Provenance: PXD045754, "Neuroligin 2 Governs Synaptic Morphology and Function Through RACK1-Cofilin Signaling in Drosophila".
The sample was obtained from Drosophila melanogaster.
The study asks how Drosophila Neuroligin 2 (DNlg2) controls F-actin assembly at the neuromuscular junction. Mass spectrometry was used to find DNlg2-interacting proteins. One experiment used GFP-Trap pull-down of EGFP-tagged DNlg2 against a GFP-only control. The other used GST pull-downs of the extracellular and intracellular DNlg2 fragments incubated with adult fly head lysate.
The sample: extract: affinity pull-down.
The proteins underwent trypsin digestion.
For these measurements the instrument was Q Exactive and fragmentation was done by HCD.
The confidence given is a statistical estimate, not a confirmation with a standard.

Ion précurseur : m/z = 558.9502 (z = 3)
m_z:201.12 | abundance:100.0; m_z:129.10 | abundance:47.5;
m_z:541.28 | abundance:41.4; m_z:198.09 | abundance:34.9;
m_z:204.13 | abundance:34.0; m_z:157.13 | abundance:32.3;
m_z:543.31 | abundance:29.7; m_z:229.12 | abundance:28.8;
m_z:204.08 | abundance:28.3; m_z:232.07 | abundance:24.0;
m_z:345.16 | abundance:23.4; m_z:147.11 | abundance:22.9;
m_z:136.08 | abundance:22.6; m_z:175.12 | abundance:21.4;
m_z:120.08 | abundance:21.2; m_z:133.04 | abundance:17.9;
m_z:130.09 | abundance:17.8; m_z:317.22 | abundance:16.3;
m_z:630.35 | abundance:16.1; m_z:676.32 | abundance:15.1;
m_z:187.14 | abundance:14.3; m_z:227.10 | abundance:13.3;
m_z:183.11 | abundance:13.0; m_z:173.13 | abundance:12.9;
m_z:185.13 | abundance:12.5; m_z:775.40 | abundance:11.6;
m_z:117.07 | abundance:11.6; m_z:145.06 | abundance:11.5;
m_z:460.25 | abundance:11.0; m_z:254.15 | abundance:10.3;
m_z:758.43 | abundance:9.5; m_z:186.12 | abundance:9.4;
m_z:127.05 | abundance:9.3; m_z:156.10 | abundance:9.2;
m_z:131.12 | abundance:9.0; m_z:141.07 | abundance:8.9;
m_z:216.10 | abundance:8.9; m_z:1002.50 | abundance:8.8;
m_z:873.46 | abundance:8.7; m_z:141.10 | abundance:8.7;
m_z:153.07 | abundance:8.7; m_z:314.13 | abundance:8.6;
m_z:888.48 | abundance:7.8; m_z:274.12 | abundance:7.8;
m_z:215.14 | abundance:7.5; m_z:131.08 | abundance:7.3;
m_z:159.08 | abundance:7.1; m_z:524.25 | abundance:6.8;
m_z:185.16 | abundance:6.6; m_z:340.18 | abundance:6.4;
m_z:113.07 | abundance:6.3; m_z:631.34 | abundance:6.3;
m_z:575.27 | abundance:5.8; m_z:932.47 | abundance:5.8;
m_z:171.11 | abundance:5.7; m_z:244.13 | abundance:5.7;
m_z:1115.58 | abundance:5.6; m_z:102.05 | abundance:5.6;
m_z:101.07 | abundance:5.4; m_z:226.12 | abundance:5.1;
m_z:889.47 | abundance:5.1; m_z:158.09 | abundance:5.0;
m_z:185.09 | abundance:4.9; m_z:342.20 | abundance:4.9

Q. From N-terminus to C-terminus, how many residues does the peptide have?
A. Number of residues: 16.

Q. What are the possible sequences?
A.
- GSALC(cam)ALEDKSPEIGK (prob. 0.99)

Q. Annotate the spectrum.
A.
E immonium: 102.05
a2: 117.07
b2-H2O: 127.05
y1-H2O: 129.10
y1-NH3: 130.09
C(cam) immonium: 133.04
b2: 145.06
y1: 147.11
y2-H2O: 186.12
b3-H2O: 198.09
y2: 204.13
b3: 216.10
int. SPE: 314.13
y3: 317.22
int. PEI: 340.18
int. ALC(cam): 345.16
y5: 543.31
y6: 630.35
y7: 758.43
y8: 873.46
y9: 1002.50
y10: 1115.58

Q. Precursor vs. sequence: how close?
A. Compared with the calculated m/z (558.9504), the error amounts to -0.4 ppm.

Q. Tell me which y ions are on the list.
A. y1, y2, y3, y5, y6, y7, y8, y9 and y10.

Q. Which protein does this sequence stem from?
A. Elongation factor Tu (mEFTu1, A1Z9E3), residues 242 to 257.